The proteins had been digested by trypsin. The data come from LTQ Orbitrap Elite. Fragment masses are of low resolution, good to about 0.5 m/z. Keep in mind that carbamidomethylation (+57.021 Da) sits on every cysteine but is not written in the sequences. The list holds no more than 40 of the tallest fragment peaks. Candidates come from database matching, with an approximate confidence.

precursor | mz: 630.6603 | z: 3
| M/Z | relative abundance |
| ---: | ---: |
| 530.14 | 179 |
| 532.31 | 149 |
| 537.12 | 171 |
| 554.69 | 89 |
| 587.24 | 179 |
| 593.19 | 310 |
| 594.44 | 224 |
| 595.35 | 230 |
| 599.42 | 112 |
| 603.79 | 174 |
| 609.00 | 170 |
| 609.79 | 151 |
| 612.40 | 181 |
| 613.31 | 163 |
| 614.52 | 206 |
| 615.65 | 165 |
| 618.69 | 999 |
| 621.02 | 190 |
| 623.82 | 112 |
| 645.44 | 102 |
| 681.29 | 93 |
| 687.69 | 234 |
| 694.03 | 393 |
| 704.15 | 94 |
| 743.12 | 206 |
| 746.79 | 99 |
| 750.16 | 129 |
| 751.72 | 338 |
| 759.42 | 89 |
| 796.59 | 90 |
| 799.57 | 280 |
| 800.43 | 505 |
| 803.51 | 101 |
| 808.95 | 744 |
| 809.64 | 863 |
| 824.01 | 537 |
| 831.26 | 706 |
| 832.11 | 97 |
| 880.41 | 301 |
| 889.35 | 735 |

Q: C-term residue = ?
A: It is arginine (R).

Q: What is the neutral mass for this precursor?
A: 1888.959 Da, the result of (m/z minus 1.00728) times 3.

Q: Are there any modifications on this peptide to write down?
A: No, none.

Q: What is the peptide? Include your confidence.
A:
  ICDQWDRLGTLTQKR: high, 99%

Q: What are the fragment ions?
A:
y4+: 532.31
y9++: 537.12
y14+++: 593.19
y10++: 594.44
y5+: 645.44
y11++: 687.69
y12++: 751.72
y7+: 803.51
y13++: 808.95
y14++: 889.35

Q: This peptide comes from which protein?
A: Alpha-actinin-2 (Actn2, Q9JI91), residues 486 to 500.